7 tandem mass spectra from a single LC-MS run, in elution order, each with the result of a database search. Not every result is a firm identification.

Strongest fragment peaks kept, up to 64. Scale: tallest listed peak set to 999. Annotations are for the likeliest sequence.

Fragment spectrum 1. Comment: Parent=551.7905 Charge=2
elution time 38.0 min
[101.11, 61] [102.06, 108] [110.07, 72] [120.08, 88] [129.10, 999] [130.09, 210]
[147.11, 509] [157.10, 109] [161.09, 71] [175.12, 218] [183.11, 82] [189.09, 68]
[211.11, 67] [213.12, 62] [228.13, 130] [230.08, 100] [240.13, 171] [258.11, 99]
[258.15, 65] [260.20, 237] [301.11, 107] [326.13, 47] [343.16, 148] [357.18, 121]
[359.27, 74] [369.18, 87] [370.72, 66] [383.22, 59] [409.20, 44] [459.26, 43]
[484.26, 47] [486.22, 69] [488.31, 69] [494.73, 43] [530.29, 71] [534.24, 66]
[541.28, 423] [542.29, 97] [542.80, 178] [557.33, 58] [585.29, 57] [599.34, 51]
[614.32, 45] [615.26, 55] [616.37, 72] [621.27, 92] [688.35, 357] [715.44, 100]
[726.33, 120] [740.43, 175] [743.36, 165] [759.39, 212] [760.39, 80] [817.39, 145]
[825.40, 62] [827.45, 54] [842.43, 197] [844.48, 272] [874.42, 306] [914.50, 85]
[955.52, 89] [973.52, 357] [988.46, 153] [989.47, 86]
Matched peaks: 129.10 y1-H2O; 147.11 y1; 130.09 y1-NH3; 740.43 y8; 258.11 b3-H2O; 914.50 y10; 530.29 y6; 161.09 a2; 189.09 b2; 370.72 y8^2; 101.11 immonium K; 827.45 y9
Rank 1: TSSSPLGPSAAK
Assignment confidence: 0.85
Modified residues: none; Elemental formula: C46H79N13O18; Theoretical neutral mass: 1101.5666 Da; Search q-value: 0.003; Neutral mass: 1101.566 Da

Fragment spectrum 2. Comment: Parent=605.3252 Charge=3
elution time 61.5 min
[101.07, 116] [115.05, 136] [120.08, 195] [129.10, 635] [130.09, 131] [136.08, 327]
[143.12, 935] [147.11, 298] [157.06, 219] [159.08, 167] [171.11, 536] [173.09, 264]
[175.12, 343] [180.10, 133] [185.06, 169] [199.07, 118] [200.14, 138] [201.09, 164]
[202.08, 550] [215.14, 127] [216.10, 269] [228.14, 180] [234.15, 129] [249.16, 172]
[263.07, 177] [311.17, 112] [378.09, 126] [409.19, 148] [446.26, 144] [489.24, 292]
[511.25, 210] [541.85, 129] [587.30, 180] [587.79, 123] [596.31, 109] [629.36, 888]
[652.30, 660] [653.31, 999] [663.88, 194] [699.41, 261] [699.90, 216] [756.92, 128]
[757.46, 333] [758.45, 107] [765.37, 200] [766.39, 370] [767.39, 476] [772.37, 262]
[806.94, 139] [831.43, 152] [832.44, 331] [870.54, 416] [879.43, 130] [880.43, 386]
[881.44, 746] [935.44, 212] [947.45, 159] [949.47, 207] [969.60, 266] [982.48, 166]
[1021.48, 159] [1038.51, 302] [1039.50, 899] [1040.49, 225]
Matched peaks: 1039.50 b10-H2O; 629.36 y6; 129.10 y1-H2O; 202.08 b2; 870.54 y8; 757.46 y7; 147.11 y1; 969.60 y9; 699.41 y13^2; 1040.49 b10-NH3; 663.88 y12^2; 185.06 b2-NH3; 806.94 y15^2; 200.14 y2-H2O; 130.09 y1-NH3; 541.85 y10^2
Rank 1: SNTNADEIVIKPVTNAK
Assignment confidence: 0.99
Modified residues: none; Elemental formula: C77H132N22O28; Theoretical neutral mass: 1812.9581 Da; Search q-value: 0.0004; Neutral mass: 1812.954 Da

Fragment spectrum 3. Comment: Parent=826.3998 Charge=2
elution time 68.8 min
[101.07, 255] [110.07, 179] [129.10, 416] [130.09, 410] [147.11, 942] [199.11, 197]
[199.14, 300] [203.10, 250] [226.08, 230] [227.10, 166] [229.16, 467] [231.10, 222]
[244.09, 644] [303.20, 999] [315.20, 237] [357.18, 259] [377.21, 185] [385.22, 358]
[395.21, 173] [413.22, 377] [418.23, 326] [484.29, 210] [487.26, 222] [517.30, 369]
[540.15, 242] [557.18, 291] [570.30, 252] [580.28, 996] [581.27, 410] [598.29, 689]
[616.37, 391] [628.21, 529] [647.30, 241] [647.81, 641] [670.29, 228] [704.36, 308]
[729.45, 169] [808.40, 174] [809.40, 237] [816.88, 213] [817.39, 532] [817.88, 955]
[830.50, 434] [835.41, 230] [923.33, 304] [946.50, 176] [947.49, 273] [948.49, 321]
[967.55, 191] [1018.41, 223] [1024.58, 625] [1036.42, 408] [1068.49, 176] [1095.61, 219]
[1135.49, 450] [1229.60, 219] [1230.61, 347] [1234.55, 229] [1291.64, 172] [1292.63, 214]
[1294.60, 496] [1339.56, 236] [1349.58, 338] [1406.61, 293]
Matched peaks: 303.20 y3; 817.88 parent-NH3^2; 147.11 y1; 1024.58 y10; 817.39 parent-H2O^2; 628.21 b7; 229.16 y2-NH3; 1135.49 b12; 830.50 y8; 129.10 y1-H2O; 130.09 y1-NH3; 1036.42 b11; 616.37 y6; 517.30 y5; 1349.58 b14; 418.23 y4; 923.33 b10; 199.14 int. VV; 1406.61 b15; 557.18 b6; 540.15 b6-NH3; 226.08 int. N(-nh3)AG; 1234.55 b13; 1018.41 b11-H2O; 1095.61 y11; 484.29 y9^2; 967.55 y9; 110.07 immonium H; 729.45 y7
Rank 1: C(cam)AGGNN(-nh3)AGHTIVVDGVK
Assignment confidence: 0.45
Other candidates: C(cam)AGGN(-nh3)NAGHTIVVDGVK (prob. 0.30)
Too few site-determining ions to place the modification firmly.
Neutral mass: 1650.785 Da

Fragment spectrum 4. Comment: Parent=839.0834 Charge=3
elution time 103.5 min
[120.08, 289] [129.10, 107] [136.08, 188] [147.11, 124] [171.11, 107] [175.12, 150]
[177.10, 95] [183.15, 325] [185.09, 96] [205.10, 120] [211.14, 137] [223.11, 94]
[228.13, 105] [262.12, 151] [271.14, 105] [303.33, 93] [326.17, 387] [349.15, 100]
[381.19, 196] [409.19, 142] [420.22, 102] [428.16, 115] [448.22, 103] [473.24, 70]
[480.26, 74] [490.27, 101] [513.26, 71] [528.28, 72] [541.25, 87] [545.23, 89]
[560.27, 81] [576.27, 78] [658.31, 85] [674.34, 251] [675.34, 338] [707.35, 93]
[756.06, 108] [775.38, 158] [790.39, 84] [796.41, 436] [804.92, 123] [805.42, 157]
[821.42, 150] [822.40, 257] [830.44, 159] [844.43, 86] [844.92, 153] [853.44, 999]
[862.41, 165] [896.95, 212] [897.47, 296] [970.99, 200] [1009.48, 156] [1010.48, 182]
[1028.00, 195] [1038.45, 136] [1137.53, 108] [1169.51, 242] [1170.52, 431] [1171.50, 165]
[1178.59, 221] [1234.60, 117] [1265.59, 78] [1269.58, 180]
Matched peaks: 853.44 y15^2; 796.41 y14-NH3^2; 326.17 int. PLD; 120.08 immonium F; 1178.59 y10; 896.95 y16^2; 1028.00 y18^2; 136.08 immonium Y; 830.44 y7; 805.42 y14^2 iso1; 844.92 y15-NH3^2; 175.12 y1; 804.92 y14^2; 223.11 a2; 844.43 y15-H2O^2; 560.27 int. PLDFS; 576.27 b5; 528.28 int. PPVFS; 473.24 int. PLDF
Rank 1: YSPLDFSPPVFSPNHSQLQQAR
Assignment confidence: 0.90
Modified residues: none; Elemental formula: C114H167N31O34; Theoretical neutral mass: 2514.2292 Da; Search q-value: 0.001; Neutral mass: 2514.228 Da; Termini: one end was not made by the enzyme

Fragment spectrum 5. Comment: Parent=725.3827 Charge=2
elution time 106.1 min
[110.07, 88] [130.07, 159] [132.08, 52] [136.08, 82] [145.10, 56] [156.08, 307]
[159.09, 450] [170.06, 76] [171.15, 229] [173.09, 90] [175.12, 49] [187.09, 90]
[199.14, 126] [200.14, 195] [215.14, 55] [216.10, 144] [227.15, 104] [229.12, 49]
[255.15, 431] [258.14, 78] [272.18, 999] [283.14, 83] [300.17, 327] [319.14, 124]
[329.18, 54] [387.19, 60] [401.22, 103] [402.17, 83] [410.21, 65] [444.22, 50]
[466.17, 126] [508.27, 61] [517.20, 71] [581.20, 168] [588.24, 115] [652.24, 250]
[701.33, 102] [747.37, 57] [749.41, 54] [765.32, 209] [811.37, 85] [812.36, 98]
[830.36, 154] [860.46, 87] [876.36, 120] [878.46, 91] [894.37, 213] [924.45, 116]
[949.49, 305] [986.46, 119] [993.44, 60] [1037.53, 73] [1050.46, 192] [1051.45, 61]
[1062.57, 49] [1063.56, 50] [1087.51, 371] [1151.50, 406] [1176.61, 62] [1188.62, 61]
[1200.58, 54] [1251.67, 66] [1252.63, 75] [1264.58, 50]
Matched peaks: 159.09 immonium W; 949.49 y7; 878.46 y6; 173.09 b2; 1176.61 y9; 508.27 y3; 145.10 a2; 749.41 y5; 175.12 y1; 1062.57 y8
Rank 1: TATNIAEQIFWR
Assignment confidence: 0.90
Modified residues: none; Elemental formula: C66H100N18O19; Theoretical neutral mass: 1448.7412 Da; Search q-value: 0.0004; Neutral mass: 1448.751 Da; Termini: one end was not made by the enzyme

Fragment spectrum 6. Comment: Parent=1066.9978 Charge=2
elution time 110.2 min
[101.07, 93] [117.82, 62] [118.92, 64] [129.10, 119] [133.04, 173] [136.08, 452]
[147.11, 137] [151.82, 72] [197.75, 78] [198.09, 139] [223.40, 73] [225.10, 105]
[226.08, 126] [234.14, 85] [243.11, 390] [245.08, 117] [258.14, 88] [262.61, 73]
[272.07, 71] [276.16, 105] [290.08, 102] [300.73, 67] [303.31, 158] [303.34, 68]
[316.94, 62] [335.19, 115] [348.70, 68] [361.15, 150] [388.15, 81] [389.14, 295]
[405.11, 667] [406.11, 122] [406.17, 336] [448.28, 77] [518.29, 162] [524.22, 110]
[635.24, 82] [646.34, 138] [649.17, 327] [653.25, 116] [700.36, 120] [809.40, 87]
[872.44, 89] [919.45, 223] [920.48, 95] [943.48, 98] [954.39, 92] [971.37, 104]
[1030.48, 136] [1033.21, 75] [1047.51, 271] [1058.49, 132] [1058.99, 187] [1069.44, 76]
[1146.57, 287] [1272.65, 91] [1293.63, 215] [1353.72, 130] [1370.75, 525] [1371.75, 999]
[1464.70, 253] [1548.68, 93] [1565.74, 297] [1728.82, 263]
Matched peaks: 1371.75 y12; 405.11 b3; 649.17 b5; 1058.99 parent-NH3^2 iso1; 133.04 immonium C(cam); 147.11 y1; 1058.49 parent-NH3^2; 1353.72 y12-H2O; 129.10 y1-H2O; 245.08 b2; 335.19 y3; 954.39 b8-H2O; 234.14 y2; 448.28 y4
Rank 1: DEC(cam)EDIPINN(deam)EELLLTSK
Assignment confidence: 0.45
Other candidates: DEC(cam)EDIPIN(deam)NEELLLTSK (prob. 0.35); DEC(cam)EDIPINNEELLLTSK with an M+1 precursor (prob. 0.05)
Either deamidation, or the instrument picked a heavier isotope.
Neutral mass: 2131.981 Da

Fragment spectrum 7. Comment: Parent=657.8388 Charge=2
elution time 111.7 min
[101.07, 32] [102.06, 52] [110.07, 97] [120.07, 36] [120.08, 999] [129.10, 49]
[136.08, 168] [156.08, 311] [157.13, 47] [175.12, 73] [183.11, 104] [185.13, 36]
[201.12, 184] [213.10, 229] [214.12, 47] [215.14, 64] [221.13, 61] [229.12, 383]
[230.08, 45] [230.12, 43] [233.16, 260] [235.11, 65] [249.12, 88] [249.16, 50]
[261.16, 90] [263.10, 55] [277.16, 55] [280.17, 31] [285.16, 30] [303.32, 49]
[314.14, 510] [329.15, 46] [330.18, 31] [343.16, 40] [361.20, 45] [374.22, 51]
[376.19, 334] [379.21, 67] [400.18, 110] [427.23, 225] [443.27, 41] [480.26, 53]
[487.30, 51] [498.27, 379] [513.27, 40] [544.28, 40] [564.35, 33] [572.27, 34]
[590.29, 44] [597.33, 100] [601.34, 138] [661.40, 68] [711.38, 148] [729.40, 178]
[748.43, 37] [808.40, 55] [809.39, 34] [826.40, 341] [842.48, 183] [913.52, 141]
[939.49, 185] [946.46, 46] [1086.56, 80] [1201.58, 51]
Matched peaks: 120.08 immonium F; 314.14 y3; 229.12 b2; 498.27 y5; 826.40 y8; 376.19 b3; 156.08 y1; 233.16 int. FL-CO; 213.10 y2; 427.23 y4; 939.49 y9; 201.12 a2; 711.38 y7; 400.18 int. DNVA; 597.33 y6; 110.07 immonium H; 261.16 int. FL; 1086.56 y10; 235.11 int. DF-CO; 215.14 int. IT; 263.10 int. DF; 808.40 y8-H2O; 1201.58 y11; 157.13 int. AI-CO; 214.12 int. NV; 329.15 int. DNV; 230.08 int. DN; 343.16 int. LDN; 185.13 int. AI; 809.39 y8-NH3; 285.16 int. NVA
Rank 1: LDFLDNVAITGH
Assignment confidence: 0.99
Modified residues: none; Elemental formula: C59H91N15O19; Theoretical neutral mass: 1313.6616 Da; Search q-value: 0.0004; Neutral mass: 1313.663 Da; Termini: one end was not made by the enzyme

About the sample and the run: Proteins were subjected to digestion with trypsin. Peptides were fragmented with HCD.